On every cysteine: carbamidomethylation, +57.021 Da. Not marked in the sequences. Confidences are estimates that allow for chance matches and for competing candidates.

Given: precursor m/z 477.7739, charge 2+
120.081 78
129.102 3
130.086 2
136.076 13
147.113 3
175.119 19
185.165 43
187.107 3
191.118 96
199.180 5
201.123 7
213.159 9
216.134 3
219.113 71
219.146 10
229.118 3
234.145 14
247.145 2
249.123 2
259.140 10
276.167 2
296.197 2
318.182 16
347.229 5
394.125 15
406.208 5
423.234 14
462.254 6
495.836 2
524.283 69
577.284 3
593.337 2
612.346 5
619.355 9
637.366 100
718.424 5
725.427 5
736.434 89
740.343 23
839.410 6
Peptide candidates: {"IDIHGALSK with an M+1 precursor": "25%", "AFVVFLMK": "25%"}
The fragments do not clearly separate these candidates.
Interpreted peaks (best match):
y1-H2O: 129.102
y1-NH3: 130.086
y1: 147.113
a2: 201.123
y2-H2O: 216.134
b2: 229.118
y2: 234.145
y3: 347.229
y6: 612.346
y7: 725.427

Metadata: Digestion protease: trypsin. Instrument: Q Exactive Plus; fragmentation: HCD.